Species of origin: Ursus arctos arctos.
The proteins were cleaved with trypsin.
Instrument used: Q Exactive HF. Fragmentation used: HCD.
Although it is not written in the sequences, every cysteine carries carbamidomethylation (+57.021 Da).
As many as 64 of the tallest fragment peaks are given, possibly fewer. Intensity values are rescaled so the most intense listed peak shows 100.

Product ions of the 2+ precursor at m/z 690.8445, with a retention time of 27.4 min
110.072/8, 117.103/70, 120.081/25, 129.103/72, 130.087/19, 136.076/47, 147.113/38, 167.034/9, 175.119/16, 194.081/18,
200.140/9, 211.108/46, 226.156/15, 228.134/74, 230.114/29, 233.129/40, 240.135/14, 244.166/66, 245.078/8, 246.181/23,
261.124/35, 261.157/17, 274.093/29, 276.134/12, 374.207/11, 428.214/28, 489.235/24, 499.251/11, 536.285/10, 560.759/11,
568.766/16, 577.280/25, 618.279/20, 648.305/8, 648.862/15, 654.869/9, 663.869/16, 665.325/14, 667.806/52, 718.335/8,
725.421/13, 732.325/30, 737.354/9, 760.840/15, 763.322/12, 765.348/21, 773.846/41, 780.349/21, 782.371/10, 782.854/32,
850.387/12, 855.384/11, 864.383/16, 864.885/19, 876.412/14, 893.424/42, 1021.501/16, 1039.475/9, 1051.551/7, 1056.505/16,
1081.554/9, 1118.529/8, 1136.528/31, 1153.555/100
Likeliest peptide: VQPYLDEFQKN 0.99
Molecular formula: C63H93N15O20
Monoisotopic mass: 1379.6721 Da
Precursor error: +1.7 ppm
Share of listed intensity explained: 40%
Bonds covered: 7 of 10
Specificity: one end was not made by the enzyme
Order taken from the database: V1-Q2, F8-Q9, K10-N11
Identified fragments: imm F = 120.081; imm Y = 136.076; a2 = 200.140; b2-17 = 211.108; b2 = 228.134; y2 = 261.157; int(PYL) = 374.207; int(PYLD) = 489.235; y4 = 536.285; y9-17^2 = 568.766; y9^2 = 577.280; int(PYLDE) = 618.279; y5-17 = 648.305; y5 = 665.325; y6-17 = 763.322; int(PYLDEF) = 765.348; y6 = 780.349; y7-17 = 876.412; y7 = 893.424; y8-17 = 1039.475; y8 = 1056.505; y9-17 = 1136.528; y9 = 1153.555